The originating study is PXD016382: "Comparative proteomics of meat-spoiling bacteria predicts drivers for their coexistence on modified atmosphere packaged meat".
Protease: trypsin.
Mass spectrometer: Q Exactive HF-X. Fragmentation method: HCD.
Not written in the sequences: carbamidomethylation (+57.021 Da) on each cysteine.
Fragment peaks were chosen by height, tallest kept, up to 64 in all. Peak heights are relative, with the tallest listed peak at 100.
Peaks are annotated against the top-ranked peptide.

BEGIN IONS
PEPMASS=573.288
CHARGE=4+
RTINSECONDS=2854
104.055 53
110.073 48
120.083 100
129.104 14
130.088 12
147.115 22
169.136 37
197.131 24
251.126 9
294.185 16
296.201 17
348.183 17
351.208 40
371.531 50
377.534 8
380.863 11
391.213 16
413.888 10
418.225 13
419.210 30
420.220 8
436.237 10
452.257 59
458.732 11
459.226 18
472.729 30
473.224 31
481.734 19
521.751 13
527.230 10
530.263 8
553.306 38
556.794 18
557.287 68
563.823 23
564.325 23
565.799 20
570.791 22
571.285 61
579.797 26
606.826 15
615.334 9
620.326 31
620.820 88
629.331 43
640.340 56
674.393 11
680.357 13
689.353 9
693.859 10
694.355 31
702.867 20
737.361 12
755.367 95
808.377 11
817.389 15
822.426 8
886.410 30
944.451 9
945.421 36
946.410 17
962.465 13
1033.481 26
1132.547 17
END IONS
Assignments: 120.083 -> imm F, 755.367 -> y7, 620.820 -> b11-NH3²⁺, 571.285 -> b10-NH3²⁺, 452.257 -> y4, 640.340 -> y6, 104.055 -> imm M, 110.073 -> imm H, 629.331 -> b11²⁺, 351.208 -> y3, 553.306 -> y5, 169.136 -> int. PV-CO, 620.326 -> b11-H2O²⁺, 694.355 -> b12-NH3²⁺, 473.224 -> b8-NH3²⁺, 419.210 -> b4-NH3, 472.729 -> b8-H2O²⁺, 886.410 -> y8, 1033.481 -> y9, 579.797 -> b10²⁺, 197.131 -> int. PV, 147.115 -> y1, 570.791 -> b10-H2O²⁺, 702.867 -> b12²⁺, 481.734 -> b8²⁺, 1132.547 -> y10, 296.201 -> int. PVV, 294.185 -> y2, 817.389 -> b14-NH3²⁺, 129.104 -> y1-H2O, 962.465 -> b8, 418.225 -> b4-H2O, 521.751 -> b9-NH3²⁺, 737.361 -> y7-H2O, 130.088 -> y1-NH3, 808.377 -> b7-NH3, 527.230 -> int. HPEY, 693.859 -> b12-H2O²⁺, 436.237 -> b4, 944.451 -> b8-H2O, 530.263 -> b9²⁺
Possible peptides:
* QGIHPEYHPVVFMDSTTGFK [99%]
Modified residues: none | Formula: C105H152N26O30S | Theoretical neutral mass: 2289.0888 Da | Matched intensity: 75% | Protein's organism: Carnobacterium divergens